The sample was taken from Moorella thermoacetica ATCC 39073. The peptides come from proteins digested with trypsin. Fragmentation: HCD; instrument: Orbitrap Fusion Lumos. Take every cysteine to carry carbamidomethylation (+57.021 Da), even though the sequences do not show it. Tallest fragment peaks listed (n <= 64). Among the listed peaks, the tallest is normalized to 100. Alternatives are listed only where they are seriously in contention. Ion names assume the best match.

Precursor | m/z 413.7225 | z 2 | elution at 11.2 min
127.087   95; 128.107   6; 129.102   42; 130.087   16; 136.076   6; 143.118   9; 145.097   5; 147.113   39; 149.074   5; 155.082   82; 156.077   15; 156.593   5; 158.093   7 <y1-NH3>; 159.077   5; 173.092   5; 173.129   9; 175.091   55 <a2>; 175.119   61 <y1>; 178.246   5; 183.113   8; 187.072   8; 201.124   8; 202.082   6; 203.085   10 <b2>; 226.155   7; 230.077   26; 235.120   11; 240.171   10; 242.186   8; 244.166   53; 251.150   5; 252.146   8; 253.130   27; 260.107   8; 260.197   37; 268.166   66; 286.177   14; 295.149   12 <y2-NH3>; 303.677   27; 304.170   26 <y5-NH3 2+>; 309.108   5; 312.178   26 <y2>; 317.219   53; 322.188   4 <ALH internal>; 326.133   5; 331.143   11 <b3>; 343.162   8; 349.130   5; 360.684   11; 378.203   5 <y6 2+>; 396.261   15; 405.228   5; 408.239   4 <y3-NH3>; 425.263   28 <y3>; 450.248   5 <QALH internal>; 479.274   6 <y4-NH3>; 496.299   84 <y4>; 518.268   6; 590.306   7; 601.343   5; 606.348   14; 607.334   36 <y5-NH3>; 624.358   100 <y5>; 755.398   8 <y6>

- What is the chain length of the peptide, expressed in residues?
  Number of residues: 7.

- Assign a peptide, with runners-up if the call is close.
  AMQALHR, near certain

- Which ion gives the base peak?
  The ion observed at m/z 624.358 is y5. It represents the last 5 residues (QALHR), charge 1+.

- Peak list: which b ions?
  b2 and b3.